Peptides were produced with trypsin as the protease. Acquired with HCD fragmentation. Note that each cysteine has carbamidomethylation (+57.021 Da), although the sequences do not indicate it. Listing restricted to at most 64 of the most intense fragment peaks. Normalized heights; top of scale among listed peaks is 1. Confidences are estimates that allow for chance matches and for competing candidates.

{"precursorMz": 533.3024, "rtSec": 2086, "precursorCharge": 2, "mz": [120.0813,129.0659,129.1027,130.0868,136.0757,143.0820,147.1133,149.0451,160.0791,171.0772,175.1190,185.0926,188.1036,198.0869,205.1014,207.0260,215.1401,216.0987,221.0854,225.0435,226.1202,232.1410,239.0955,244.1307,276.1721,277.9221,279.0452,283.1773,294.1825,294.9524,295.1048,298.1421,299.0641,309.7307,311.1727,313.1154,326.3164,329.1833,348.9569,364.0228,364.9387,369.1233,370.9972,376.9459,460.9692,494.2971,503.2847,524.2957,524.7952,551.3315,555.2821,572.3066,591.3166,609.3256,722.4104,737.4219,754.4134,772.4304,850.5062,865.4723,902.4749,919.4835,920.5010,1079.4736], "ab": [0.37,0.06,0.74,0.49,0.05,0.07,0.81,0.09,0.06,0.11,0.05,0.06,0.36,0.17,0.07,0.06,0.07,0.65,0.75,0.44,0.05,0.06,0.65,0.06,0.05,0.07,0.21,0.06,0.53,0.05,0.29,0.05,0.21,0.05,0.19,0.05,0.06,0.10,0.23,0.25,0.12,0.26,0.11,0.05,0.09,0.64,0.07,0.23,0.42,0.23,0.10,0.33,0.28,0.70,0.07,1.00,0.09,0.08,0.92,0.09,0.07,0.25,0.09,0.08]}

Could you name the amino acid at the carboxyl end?
Residue: lysine (K).

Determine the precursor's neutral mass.
The expression (m/z − 1.00728) × 2 evaluates to 1064.590 Da.

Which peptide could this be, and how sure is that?
NTLKDSLFK - 99%

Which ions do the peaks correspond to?
120.0813 = immonium F, 129.1027 = y1-H2O, 130.0868 = y1-NH3, 147.1133 = y1, 188.1036 = a2, 198.0869 = b2-H2O, 215.1401 = int. TL, 216.0987 = b2, 244.1307 = int. KD, 276.1721 = y2-H2O, 294.1825 = y2, 311.1727 = b3-H2O, 329.1833 = b3, 494.2971 = y4, 524.2957 = parent-H2O++, 555.2821 = b5-NH3, 572.3066 = b5, 591.3166 = y5-H2O, 609.3256 = y5, 737.4219 = y6, 754.4134 = b7-H2O, 850.5062 = y7, 919.4835 = b8